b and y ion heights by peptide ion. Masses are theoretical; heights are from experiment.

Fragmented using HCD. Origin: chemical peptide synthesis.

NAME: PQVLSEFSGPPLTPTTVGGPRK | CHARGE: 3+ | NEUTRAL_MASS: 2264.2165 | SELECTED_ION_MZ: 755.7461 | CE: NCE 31
peak_mz, Relative, label
147.113, 115, y1
226.119, 512, b2
325.187, 387, b3
438.271, 156, b4
456.767, 300, y9 2+
507.291, 126, y10 2+
514.310, 201, y5
525.303, 46, b5
613.378, 92, y6
654.346, 134, b6
660.885, 526, y13 2+
689.396, 69, y14 2+
714.426, 113, y7
732.912, 47, y15 2+
801.414, 76, b7
806.446, 81, y16 2+
815.473, 92, y8
888.446, 42, b8
912.526, 999, y9
914.484, 173, y18 2+
945.468, 278, b9
971.026, 79, y19 2+
1013.574, 269, y10
1020.560, 94, y20 2+
1084.589, 50, y21 2+
1223.711, 251, y12
1320.763, 43, y13
1353.705, 54, b13
1377.785, 50, y14
//

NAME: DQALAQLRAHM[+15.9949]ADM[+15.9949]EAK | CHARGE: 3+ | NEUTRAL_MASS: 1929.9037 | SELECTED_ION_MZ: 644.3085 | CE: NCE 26
peak_mz, Relative, label
147.113, 231, y1
218.150, 80, y2
244.093, 472, b2
315.130, 438, b3
428.214, 108, b4
494.228, 39, y4
596.266, 77, y10 2+
626.317, 150, b11 2+
652.808, 69, y11 2+
716.837, 249, y12 2+
719.349, 43, b13 2+
752.356, 889, y13 2+
808.898, 640, y14 2+
827.327, 32, y7
844.416, 999, y15 2+
857.388, 86, b15 2+
892.906, 31, b16 2+
//

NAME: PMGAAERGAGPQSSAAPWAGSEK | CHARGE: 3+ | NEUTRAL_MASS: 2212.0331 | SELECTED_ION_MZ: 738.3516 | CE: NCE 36
peak_mz, Relative, label
147.113, 158, y1
229.101, 250, b2
276.155, 116, y2
286.122, 222, b3
357.159, 70, b4
363.187, 155, y3
387.693, 66, y7 2+
420.209, 381, y4
421.203, 81, b9 2+
449.714, 59, b10 2+
491.246, 528, y5
498.240, 34, b11 2+
562.269, 84, b12 2+
605.785, 54, b13 2+
649.301, 31, b14 2+
677.325, 157, y6
720.338, 47, b16 2+
770.361, 32, b8
774.378, 999, y7
828.908, 29, y17 2+
841.398, 92, b9
845.415, 261, y8
898.420, 195, b10
916.452, 112, y9
928.948, 59, y19 2+
992.977, 402, y21 2+
1003.484, 122, y10
1058.497, 194, y22 2+
1090.516, 134, y11
1123.531, 45, b12
1315.628, 68, y13
1368.632, 28, b15
1439.670, 51, b16
//

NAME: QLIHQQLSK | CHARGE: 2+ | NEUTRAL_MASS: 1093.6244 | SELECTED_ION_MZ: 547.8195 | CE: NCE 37
peak_mz, Relative, label
147.113, 578, y1
234.145, 999, y2
242.150, 515, b2
302.177, 38, y5 2+
310.679, 66, b5 2+
347.229, 278, y3
355.234, 148, b3
370.706, 767, y6 2+
374.709, 32, b6 2+
427.248, 133, y7 2+
474.767, 8, b8 2+
483.790, 47, y8 2+
492.293, 233, b4
603.346, 920, y5
620.352, 546, b5
740.405, 887, y6
748.410, 94, b6
853.489, 475, y7
861.494, 28, b7
948.526, 41, b8
966.573, 69, y8
//

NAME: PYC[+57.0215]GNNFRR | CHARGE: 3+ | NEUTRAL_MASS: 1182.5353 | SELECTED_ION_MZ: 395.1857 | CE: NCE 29
peak_mz, Relative, label
175.119, 58, y1
261.123, 28, b2
353.691, 4, y5 2+
382.202, 84, y6 2+
421.154, 8, b3
462.217, 611, y7 2+
543.749, 999, y8 2+
763.396, 7, y6
//

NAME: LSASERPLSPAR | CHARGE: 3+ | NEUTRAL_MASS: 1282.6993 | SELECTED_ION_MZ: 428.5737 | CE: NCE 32
peak_mz, Relative, label
175.119, 80, y1
201.123, 73, b2
272.166, 6, y5 2+
320.692, 6, y6 2+
343.209, 22, y3
371.198, 5, b7 2+
398.743, 47, y7 2+
430.241, 15, y4
463.264, 29, y8 2+
506.780, 154, y9 2+
542.299, 588, y10 2+
585.815, 999, y11 2+
640.378, 85, y6
741.389, 9, b7
//

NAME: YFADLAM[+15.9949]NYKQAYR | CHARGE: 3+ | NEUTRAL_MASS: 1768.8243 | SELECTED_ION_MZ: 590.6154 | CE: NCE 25
peak_mz, Relative, label
175.119, 21, y1
311.139, 223, b2
333.190, 2, y5 2+
338.182, 9, y2
382.176, 28, b3
409.219, 16, y3
414.722, 2, y6 2+
471.743, 5, y7 2+
497.203, 16, b4
537.278, 26, y4
545.261, 37, y8 2+
580.779, 126, y9 2+
610.287, 6, b5
637.322, 140, y10 2+
665.373, 17, y5
681.313, 2, b11 2+
681.324, 2, b6
694.835, 216, y11 2+
730.354, 999, y12 2+
803.888, 188, y13 2+
942.479, 15, y7
1089.515, 10, y8
1160.552, 5, y9
//

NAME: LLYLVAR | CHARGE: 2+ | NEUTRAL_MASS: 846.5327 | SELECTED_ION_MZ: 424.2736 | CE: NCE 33
peak_mz, Relative, label
175.119, 207, y1
227.175, 154, b2
246.156, 47, y2
345.224, 253, y3
390.239, 26, b3
458.309, 307, y4
621.372, 999, y5
734.456, 191, y6
//